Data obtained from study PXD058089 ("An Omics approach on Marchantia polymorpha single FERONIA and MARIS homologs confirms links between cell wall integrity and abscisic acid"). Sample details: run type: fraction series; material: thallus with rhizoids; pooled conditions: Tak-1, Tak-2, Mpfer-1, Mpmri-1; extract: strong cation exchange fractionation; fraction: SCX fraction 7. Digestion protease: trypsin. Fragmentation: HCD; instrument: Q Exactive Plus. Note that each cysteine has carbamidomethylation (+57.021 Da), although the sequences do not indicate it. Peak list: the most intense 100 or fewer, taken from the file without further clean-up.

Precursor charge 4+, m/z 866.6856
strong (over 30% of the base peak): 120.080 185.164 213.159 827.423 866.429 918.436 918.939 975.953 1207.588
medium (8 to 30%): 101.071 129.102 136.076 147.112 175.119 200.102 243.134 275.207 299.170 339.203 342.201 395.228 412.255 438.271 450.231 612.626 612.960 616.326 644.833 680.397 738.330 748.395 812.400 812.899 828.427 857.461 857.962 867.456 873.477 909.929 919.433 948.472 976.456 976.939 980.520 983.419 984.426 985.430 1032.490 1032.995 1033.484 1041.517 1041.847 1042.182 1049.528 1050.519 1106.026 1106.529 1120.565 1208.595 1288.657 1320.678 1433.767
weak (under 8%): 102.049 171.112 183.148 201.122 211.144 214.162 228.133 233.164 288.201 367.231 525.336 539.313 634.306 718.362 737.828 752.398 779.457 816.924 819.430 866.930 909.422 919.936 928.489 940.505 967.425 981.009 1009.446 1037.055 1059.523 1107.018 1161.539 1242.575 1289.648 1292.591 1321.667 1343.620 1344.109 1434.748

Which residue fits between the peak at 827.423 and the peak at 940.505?
The residue mass of leucine or isoleucine (L/I) is 113.084, which matches the gap of 113.082.

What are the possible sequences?
VLEPLGAVTTGSQFLDPDGMFPNHIPNPEDKK
Est. probability: 99%

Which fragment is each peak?
147.112 → y1
275.207 → y2
616.326 → y5
827.423 → y7
940.505 → y8
1288.657 → y11
644.833 → y11++
718.362 → y12++
812.400 → y14++
918.436 → y16++
612.626 → y16+++
975.953 → y17++
1032.490 → y18++
1106.026 → y19++
1292.591 → y23++
1041.517 → y29+++
213.159 → b2
342.201 → b3
680.397 → b7
779.457 → b8
129.102 → y1-H2O
909.422 → y16-H2O++
909.929 → y16-NH3++
967.425 → y17-NH3++
1161.539 → y20-NH3++
185.164 → a2
171.112 → internal-LG
183.148 → internal-PL-CO
201.122 → internal-VT
211.144 → internal-PL
228.133 → internal-GAV
243.134 → internal-LE
339.203 → internal-PLGA
438.271 → internal-PLGAV
539.313 → internal-PLGAVT
101.071 → immonium Q
120.080 → immonium F
214.162 → b2 13C
612.960 → y16+++ 13C
812.899 → y14++ 13C
828.427 → y7 13C
918.939 → y16++ 13C
919.433 → y16++ 13C2
919.936 → y16++ 13C3
976.456 → y17++ 13C
1032.995 → y18++ 13C
1041.847 → y29+++ 13C
1042.182 → y29+++ 13C2
1106.529 → y19++ 13C

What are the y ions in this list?
y1, y2, y5, y7, y8, y11, y12, y14, y16, y17, y18, y19, y23 and y29.

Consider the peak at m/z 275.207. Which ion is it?
The ion at m/z 275.207 is y2, corresponding to the last 2 residues (KK), charge 1+.